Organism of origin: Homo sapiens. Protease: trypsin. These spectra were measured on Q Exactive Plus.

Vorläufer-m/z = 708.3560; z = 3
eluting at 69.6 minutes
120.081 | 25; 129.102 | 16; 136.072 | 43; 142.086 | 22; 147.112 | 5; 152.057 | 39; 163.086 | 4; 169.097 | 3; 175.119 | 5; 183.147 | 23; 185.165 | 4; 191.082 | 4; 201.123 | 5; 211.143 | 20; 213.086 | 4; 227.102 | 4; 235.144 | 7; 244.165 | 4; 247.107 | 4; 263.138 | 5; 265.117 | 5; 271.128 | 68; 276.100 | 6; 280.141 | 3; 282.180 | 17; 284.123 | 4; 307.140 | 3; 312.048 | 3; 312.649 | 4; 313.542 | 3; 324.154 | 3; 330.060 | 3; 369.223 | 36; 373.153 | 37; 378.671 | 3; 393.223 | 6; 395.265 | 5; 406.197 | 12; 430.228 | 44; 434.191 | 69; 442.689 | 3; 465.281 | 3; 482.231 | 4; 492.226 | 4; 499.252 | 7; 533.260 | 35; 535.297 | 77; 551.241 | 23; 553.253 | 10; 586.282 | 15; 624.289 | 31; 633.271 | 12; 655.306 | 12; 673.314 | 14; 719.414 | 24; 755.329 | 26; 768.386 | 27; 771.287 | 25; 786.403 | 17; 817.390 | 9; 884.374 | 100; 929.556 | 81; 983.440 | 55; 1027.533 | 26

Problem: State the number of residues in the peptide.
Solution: Its length is 19 residues.

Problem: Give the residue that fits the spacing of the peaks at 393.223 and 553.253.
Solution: The observed gap, 160.030, agrees with the residue mass of cysteine (C) with carbamidomethylation, 160.031.

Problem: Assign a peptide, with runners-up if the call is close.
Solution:
  HAALC(cam)AMEVLPLALPS(ph)PPR, confident, 99%

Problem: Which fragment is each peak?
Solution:
175.119	y1
369.223	y3
633.271	y5
817.390	y7
1027.533	y9
280.141	b3
393.223	b4
553.253	b5
624.289	b6
312.649	b6^2
755.329	b7
884.374	b8
442.689	b8^2
983.440	b9
492.226	b9^2
535.297	y5-98
719.414	y7-98
929.556	y9-98
465.281	y9-98^2
183.147	int LP-28
211.143	int LP
282.180	int PLA
395.265	int LPLA

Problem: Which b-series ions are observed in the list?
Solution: b3, b4, b5, b6, b7, b8 and b9.

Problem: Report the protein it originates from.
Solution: ATPase family AAA domain-containing protein 2B (ATAD2B, Q9ULI0), residues 924 to 942.